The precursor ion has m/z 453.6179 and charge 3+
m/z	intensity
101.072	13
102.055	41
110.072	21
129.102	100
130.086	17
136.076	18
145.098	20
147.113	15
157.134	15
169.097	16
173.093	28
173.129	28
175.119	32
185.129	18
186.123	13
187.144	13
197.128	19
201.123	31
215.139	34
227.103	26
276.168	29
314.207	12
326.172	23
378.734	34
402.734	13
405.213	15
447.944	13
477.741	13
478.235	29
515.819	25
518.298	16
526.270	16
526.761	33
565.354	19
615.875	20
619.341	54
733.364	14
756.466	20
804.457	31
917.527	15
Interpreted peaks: immonium E at 102.055; y_1 at 175.119; y_2 at 276.168; int. TVL at 314.207; y_6++ at 402.734; y_3 at 405.213; parent-NH3+++ at 447.944; y_8++ at 515.819; y_4 at 518.298; y_9++ at 565.354; y_10++ at 615.875; y_5 at 619.341; y_6 at 804.457
Interpretation: KTVLIK(+57.02)TIETR
Reliability: 90%
Molecular formula: C60H111N17O18
Monoisotopic mass: 1357.8293 Da
Mass error: +1.9 ppm
Matched intensity: 33%
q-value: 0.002

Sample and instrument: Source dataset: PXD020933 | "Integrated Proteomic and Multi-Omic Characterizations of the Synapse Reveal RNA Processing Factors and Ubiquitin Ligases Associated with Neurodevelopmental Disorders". The study covers Homo sapiens and Mus musculus. Recorded for this sample: strain: hiPSC-derived induced neurons; material: induced neurons; time: 3 weeks; extract: postsynaptic density fraction. For digestion, trypsin was used. The fragmentation method was HCD, and the measurements were made on Q Exactive.